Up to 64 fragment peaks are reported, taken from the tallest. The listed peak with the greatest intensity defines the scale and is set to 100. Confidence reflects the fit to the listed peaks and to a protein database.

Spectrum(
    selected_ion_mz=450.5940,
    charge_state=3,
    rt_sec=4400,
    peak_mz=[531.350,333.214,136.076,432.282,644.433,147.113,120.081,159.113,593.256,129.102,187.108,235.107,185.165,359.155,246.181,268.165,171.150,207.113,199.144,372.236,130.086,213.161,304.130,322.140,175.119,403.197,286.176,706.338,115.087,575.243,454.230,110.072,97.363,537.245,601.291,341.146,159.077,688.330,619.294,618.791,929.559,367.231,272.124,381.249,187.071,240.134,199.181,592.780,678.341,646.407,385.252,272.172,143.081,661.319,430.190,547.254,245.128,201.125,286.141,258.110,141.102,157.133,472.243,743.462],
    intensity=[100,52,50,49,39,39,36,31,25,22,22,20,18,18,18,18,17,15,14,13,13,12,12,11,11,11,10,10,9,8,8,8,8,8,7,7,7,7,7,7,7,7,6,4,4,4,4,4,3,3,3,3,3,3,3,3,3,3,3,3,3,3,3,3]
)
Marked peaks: 129.102: y1-H2O; 130.086: y1-NH3; 136.076: imm Y; 147.113: y1; 159.077: internal AS; 159.113: internal SV-CO; 171.150: internal VV-CO; 185.165: internal IV-CO; 187.108: internal SV; 199.144: internal VV; 207.113: a2; 213.161: internal IV; 235.107: b2; 246.181: y2; 268.165: internal VVS-H2O; 272.124: internal VGD; 286.141: internal GDI; 286.176: internal VVS; 304.130: b3-H2O; 322.140: b3; 333.214: y3; 359.155: internal SVGD; 403.197: b4-H2O; 432.282: y4; 531.350: y5; 575.243: b6-H2O; 593.256: b6; 644.433: y6; 678.341: a7; 688.330: b7-H2O; 706.338: b7; 929.559: y9
Proposed peptide: YASVGDIIVVSVK (0.99)
Modified residues: none; Formula: C62H104N14O19; Error: -0.0 ppm; Protein match: Large ribosomal subunit protein uL14 (rplN, A1B037); Neutral mass: 1348.760 Da; Order not fixed by the main ion series: Y1-A2, G5-D6

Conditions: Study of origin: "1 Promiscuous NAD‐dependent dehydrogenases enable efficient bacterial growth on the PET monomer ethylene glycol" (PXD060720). This one is from Paracoccus denitrificans SD1. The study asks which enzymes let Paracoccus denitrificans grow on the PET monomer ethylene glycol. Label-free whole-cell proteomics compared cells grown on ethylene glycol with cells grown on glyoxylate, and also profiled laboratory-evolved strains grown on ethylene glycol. Sample conditions: material: cells. Digestion was done with trypsin. Run on Orbitrap Exploris 480, fragmented with HCD.